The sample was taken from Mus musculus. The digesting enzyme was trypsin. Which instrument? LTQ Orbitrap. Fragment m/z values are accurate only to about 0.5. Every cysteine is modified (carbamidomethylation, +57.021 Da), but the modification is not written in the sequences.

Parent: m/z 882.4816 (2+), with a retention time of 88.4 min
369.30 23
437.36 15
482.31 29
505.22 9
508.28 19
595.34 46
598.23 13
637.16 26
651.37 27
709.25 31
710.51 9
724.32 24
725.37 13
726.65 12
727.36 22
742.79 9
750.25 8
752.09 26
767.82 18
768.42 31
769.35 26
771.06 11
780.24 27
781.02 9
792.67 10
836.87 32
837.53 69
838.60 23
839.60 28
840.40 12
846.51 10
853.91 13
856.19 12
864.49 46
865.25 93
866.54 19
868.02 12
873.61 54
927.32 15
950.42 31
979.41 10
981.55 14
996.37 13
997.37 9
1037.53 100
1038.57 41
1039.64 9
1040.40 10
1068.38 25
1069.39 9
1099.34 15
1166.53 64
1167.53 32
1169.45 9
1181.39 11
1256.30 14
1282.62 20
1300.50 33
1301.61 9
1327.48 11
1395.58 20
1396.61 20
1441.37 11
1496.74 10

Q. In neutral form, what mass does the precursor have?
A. It comes to 1762.949 Da, via (m/z − 1.00728) × 2.

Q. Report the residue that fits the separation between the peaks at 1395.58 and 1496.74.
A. gap=101.16; residue=threonine (T); residue mass=101.05

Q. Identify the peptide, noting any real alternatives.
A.
1. GFGSDK(+6)ESILELITSR(+6) | 99%

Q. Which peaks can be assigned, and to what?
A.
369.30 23 y3
437.36 15 none
482.31 29 y4
505.22 9 none
508.28 19 none
595.34 46 y5
598.23 13 b6
637.16 26 none
651.37 27 none
709.25 31 b7-H2O
710.51 9 none
724.32 24 y6
725.37 13 y6 isotope
726.65 12 none
727.36 22 b7
742.79 9 none
750.25 8 none
752.09 26 y13²⁺
767.82 18 none
768.42 31 none
769.35 26 none
771.06 11 none
780.24 27 none
781.02 9 none
792.67 10 none
836.87 32 none
837.53 69 y7
838.60 23 y7 isotope
839.60 28 none
840.40 12 none
846.51 10 none
853.91 13 y15²⁺
856.19 12 none
864.49 46 none
865.25 93 none
866.54 19 none
868.02 12 none
873.61 54 parent-H2O²⁺
927.32 15 b9
950.42 31 y8
979.41 10 none
981.55 14 none
996.37 13 none
997.37 9 none
1037.53 100 y9
1038.57 41 y9 isotope
1039.64 9 none
1040.40 10 b10
1068.38 25 none
1069.39 9 none
1099.34 15 none
1166.53 64 y10
1167.53 32 y10 isotope
1169.45 9 b11
1181.39 11 none
1256.30 14 none
1282.62 20 b12
1300.50 33 y11
1301.61 9 y11 isotope
1327.48 11 none
1395.58 20 b13
1396.61 20 b13 isotope
1441.37 11 none
1496.74 10 b14

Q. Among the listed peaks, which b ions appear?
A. b6, b7, b9, b10, b11, b12, b13 and b14.

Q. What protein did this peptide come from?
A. Annexin A6 (Anxa6, P14824), residues 35 to 50 (not unique: other genes encoding it, 1).

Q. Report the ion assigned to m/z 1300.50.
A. m/z 1300.50: y11, the last 11 residues (KESILELITSR), charge 1+.

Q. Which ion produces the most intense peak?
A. Assignment for m/z 1037.53: y9, i.e. the last 9 residues (SILELITSR), charge 1+.